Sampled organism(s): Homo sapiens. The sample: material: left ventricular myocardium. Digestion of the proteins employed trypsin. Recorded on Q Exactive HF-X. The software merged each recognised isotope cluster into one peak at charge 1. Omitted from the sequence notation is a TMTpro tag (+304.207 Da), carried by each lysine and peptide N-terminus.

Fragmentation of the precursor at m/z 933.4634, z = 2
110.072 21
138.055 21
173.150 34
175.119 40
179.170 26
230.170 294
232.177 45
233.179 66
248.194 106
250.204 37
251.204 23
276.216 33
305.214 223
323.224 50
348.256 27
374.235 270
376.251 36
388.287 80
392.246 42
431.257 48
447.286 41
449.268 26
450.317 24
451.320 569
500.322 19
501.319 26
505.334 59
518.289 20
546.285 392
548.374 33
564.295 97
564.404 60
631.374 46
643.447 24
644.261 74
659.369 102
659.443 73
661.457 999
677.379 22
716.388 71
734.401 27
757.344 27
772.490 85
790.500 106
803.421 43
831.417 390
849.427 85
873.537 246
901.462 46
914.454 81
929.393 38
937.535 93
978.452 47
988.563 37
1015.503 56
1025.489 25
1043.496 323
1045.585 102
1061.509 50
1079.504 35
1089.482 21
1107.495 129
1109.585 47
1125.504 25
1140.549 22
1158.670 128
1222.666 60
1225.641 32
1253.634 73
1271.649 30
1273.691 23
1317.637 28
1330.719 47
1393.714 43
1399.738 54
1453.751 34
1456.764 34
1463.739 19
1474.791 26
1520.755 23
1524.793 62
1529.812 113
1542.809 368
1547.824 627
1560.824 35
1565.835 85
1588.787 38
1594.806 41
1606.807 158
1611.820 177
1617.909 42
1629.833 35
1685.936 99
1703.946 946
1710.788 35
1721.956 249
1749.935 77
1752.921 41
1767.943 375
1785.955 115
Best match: S(+79.97)GDLGDM(+15.99)EPLK
Assignment confidence: 99%
Alternatives: -
Modifications: phosphorylation on S1 and oxidation on M7
Molecular formula: C64[13C]14H131N14[15N]4O29PS
Calculated mass: 1864.9139 Da
Precursor error: -0.9 ppm
Share of listed intensity explained: 39%
Cleavages seen: 7 of 10
Source protein: Catenin delta-1 (CTNND1, O60716)
Residues: 920-930
Protein's organism: Homo sapiens
Observed mass: 1864.912 Da
Residues the ladder does not order: S1-D3, G5-D6
Labelled peaks: whole tag at 305.21 | b2-H3PO4 at 431.26 | y1 at 451.32 | b3-H3PO4 at 546.29 | y2 at 564.40 | y3-H2O at 643.45 | b3 at 644.26 | b4-H3PO4 at 659.37 | y3 at 661.46 | b5-H3PO4 at 716.39 | b4 at 757.34 | y4-H2O at 772.49 | y4 at 790.50 | b6-H3PO4 at 831.42 | y5-CH4SO at 873.54 | prec-CH4SO++ at 901.46 | b6 at 929.39 | y5 at 937.54 | b7-H3PO4 at 978.45 | y6-CH4SO at 988.56 | y7-CH4SO at 1045.59 | b8-H3PO4 at 1107.50 | y7 at 1109.59 | y8-CH4SO at 1158.67 | y8 at 1222.67 | y9-CH4SO at 1273.69 | b10-H3PO4 at 1317.64 | y10-CH4SO at 1330.72